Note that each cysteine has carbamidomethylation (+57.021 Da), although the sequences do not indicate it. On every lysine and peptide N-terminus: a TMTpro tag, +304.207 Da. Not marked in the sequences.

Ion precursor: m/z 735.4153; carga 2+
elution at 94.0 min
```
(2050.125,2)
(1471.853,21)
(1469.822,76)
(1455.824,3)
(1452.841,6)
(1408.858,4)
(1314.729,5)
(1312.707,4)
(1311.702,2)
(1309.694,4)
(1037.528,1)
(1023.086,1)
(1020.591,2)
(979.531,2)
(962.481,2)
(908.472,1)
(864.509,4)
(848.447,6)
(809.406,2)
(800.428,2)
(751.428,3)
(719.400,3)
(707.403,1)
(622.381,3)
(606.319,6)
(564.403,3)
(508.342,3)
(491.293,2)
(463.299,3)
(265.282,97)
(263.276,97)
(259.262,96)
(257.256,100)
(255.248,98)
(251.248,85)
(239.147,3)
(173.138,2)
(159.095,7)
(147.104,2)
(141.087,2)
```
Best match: WDLENGK
Reliability: 75%
Measured neutral mass: 1468.816 Da
Peak assignments: a1 at 463.299, b1 at 491.293, y2 at 508.342, b2 at 606.319, y3 at 622.381, b3 at 719.400, y4 at 751.428, b4 at 848.447, y5 at 864.509, b5 at 962.481, y6 at 979.531, precursor at 1469.822

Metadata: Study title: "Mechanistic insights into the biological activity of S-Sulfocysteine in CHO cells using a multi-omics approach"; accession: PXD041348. In terms of species, the sample is from Cricetulus griseus. Sample conditions: run type: fraction series; strain: CHO-K1 GS; material: cells; extract: tryptic peptides, high pH reversed-phase fraction; fraction: fraction 3. Enzyme used for proteolysis: trypsin. Measurements were performed with timsTOF Pro as the instrument.